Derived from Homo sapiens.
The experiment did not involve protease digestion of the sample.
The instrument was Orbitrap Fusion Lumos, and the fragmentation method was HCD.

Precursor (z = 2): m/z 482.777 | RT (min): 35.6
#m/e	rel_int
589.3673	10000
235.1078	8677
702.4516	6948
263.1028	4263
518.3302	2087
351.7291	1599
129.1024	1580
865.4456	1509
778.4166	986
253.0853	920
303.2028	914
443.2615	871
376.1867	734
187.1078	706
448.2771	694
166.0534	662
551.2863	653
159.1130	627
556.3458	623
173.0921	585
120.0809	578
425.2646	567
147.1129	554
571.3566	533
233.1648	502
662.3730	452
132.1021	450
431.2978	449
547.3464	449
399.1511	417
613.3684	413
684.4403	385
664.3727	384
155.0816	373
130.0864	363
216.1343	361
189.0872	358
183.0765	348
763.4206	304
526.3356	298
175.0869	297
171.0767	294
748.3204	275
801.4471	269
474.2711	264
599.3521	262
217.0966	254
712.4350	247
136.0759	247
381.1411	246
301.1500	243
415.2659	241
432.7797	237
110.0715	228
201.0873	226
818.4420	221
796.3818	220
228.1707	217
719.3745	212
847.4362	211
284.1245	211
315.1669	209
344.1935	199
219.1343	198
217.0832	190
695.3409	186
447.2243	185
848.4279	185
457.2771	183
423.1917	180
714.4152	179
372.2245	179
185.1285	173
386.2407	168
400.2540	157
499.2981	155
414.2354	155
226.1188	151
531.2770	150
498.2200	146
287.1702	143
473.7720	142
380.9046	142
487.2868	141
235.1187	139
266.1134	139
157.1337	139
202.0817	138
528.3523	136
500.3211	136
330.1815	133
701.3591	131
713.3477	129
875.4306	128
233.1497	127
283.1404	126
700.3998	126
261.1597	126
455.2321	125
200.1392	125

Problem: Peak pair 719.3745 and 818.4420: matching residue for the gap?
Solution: The match is valine (V): gap 99.0675, residue mass 99.0684.

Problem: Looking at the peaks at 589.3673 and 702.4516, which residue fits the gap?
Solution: A gap of 113.0843 fits leucine or isoleucine (L/I), residue mass 113.0841.

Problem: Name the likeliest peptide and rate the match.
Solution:
1. DFIASKGVK | 0.99

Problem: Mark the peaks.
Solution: 120.0809 (imm. F) | 129.1024 (y1-H2O) | 130.0864 (y1-NH3) | 147.1129 (y1) | 157.1337 (internal-IA-CO) | 185.1285 (internal-IA) | 216.1343 (internal-SK) | 228.1707 (y2-H2O) | 233.1648 (internal-FI-CO) | 235.1078 (a2) | 261.1597 (internal-FI) | 263.1028 (b2) | 287.1702 (internal-ASK) | 303.2028 (y3) | 344.1935 (internal-ASKG) | 351.7291 (y7++) | 372.2245 (internal-SKGV) | 376.1867 (b3) | 400.2540 (internal-IASK) | 425.2646 (y8++) | 431.2978 (y4) | 447.2243 (b4) | 473.7720 (prec-H2O++) | 500.3211 (y5-H2O) | 518.3302 (y5) | 571.3566 (y6-H2O) | 589.3673 (y6) | 684.4403 (y7-H2O) | 701.3591 (b7-H2O) | 702.4516 (y7) | 719.3745 (b7) | 818.4420 (b8)

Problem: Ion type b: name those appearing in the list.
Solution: b2, b3, b4, b7 and b8.

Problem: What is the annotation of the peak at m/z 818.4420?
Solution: The peak at m/z 818.4420 is b8: the first 8 residues (DFIASKGV), charge 1+.

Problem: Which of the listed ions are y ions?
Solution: y1, y3, y4, y5, y6, y7 and y8.